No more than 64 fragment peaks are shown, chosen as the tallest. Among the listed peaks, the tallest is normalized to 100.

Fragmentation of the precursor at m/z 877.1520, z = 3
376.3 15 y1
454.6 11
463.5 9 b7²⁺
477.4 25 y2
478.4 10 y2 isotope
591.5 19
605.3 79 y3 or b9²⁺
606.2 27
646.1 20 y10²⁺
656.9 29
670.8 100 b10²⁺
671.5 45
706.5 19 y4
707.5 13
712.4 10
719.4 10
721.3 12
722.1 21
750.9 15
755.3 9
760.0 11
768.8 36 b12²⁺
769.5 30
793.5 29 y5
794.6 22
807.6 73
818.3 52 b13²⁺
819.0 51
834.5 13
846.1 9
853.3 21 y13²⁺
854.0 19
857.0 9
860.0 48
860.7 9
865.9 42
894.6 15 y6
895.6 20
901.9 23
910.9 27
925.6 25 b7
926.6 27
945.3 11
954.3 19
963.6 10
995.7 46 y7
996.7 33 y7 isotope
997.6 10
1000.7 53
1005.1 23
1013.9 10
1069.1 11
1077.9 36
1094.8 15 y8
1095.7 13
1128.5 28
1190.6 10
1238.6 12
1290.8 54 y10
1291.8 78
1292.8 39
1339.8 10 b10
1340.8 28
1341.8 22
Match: [+229.1629]-TVVAHTSPWMPVVTTSTQTK[+229.1629] [99%]
Mods: a TMT 6/10/11-plex tag on the N-terminus and a TMT 6/10/11-plex tag on K20
Elemental formula: C112[13C]8H195N27[15N]2O34S
Calculated monoisotopic mass: 2628.4351 Da
Precursor mass error: -0.4 ppm
Bond coverage: 9 of 19
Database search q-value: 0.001
From protein: Zinc finger protein 318 (ZNF318, Q5VUA4)
Protein positions: 1328-1347
Protein's organism: Homo sapiens
Precursor neutral mass: 2628.434 Da
Residues whose order the peaks leave open: T1-S7, P8-M10, P11-V12, T17-Q18

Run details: Sampled organism(s): Homo sapiens. The proteins were cleaved with trypsin. How were the spectra acquired? On Orbitrap Fusion Lumos, using CID. Fragment masses are of low resolution, good to about 0.5 m/z.